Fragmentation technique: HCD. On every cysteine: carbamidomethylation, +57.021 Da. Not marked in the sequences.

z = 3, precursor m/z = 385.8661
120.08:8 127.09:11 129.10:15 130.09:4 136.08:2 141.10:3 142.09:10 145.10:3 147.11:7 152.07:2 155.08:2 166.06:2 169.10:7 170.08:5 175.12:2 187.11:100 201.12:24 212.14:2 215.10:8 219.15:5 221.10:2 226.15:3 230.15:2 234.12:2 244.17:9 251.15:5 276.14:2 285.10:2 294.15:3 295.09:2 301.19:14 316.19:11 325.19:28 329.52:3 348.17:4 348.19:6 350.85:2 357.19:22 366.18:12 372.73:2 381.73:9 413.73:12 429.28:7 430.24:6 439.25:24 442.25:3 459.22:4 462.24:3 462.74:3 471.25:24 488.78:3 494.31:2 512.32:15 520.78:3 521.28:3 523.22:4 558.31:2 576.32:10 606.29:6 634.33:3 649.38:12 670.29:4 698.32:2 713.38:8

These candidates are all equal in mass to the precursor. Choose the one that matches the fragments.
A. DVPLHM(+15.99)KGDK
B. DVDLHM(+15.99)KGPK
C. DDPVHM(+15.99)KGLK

Answer: B (DVDLHM(+15.99)KGPK).

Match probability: 99%
Matched peaks: {"147.11": "y1 +K", "244.17": "y2 +P", "301.19": "y3 +G", "429.28": "y4 +K", "576.32": "y5 +M(+15.99)", "713.38": "y6 +H", "357.19": "y6++", "413.73": "y7++ +L", "471.25": "y8++ +D", "520.78": "y9++ +V", "215.10": "b2 +DV", "129.10": "y1-H2O", "130.09": "y1-NH3", "226.15": "y2-H2O", "512.32": "y5-CH4SO", "649.38": "y6-CH4SO", "325.19": "y6-CH4SO++", "381.73": "y7-CH4SO++", "439.25": "y8-CH4SO++", "462.24": "y8-H2O++", "462.74": "y8-NH3++", "488.78": "y9-CH4SO++", "187.11": "a2", "127.09": "int. GP-CO", "155.08": "int. GP", "251.15": "int. LH", "276.14": "int. M(+15.99)K", "285.10": "int. HM(+15.99)", "366.18": "int. DLH", "521.28": "y9++ M+1"}